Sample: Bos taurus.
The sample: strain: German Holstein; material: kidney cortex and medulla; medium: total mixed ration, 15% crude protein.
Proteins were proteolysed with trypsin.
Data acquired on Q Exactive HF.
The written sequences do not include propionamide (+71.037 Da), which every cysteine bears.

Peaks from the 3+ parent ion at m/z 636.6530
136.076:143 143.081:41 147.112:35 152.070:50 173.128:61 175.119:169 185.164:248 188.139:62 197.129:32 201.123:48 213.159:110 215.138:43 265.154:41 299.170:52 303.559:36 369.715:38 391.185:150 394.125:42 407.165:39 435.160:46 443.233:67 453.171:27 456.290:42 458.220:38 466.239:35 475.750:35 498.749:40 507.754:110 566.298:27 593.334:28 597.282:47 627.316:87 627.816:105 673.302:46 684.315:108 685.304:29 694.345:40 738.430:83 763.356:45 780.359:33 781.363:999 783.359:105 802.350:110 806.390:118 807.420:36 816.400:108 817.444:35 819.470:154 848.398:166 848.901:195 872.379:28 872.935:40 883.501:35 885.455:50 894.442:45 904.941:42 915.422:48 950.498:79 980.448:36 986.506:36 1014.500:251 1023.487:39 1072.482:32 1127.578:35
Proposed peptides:
- VLSRPNAM(+15.99)ELPSMYQR (confidence 0.99)
PTMs: oxidation on M8; Formula: C81H134N24O25S2; Monoisotopic mass: 1906.9393 Da; Error: -1.1 ppm; Bond coverage: 11 of 15; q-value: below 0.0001; Protein's organism: Bos taurus
Ion assignments:
| m/z | ion |
|---|---|
| 136.076 | Imm-Y |
| 173.128 | int(LS-CO) |
| 175.119 | y1 |
| 185.164 | a2 |
| 201.123 | int(LS) |
| 213.159 | b2 |
| 369.715 | b7^2+ |
| 391.185 | y6^2+ |
| 443.233 | b8^2+ |
| 456.290 | b4 |
| 466.239 | y3 |
| 498.749 | b9-H2O^2+ |
| 507.754 | b9^2+ |
| 597.282 | y4 |
| 684.315 | y5 |
| 738.430 | b7 |
| 763.356 | y6-H2O |
| 781.363 | y6 |
| 816.400 | y14-CH4SO^2+ |
| 848.398 | y14^2+ |
| 848.901 | y14^2+ isotope |
| 872.935 | y15-CH4SO^2+ |
| 885.455 | b8 |
| 894.442 | y7 |
| 904.941 | y15^2+ |
| 950.498 | b9-CH4SO |
| 986.506 | a9 |
| 1014.500 | b9 |
| 1023.487 | y8 |
| 1127.578 | b10 |